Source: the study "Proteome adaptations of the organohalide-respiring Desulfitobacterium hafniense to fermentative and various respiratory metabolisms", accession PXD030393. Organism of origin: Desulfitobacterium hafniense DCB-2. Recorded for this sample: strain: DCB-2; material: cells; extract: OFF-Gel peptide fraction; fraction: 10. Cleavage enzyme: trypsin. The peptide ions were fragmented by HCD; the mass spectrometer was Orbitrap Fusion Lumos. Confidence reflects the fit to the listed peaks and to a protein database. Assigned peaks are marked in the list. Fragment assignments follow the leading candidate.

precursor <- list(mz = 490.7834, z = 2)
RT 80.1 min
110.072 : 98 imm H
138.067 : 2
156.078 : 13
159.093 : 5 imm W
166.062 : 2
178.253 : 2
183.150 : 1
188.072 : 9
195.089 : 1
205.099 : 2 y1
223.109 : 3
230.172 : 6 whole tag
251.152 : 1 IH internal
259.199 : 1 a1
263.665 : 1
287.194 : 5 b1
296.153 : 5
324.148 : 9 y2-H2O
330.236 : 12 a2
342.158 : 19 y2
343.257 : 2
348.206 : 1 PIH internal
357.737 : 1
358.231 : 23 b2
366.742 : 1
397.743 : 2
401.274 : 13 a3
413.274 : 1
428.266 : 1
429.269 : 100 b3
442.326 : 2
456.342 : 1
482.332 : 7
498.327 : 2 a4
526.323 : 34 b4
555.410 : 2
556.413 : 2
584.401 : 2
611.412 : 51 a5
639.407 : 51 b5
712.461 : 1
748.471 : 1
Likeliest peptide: [+229.1629]-GAAPIHW
Assignment confidence: 0.98
Chemical formula: C44[13C]4H70N11[15N]O10; Calculated monoisotopic mass: 979.5442 Da; Explained intensity: 87%; Source protein: Methionyl-tRNA formyltransferase (fmt, B8FS80); Position in protein: 116-122; Taxon: Desulfitobacterium hafniense; Order not fixed by the main ion series: none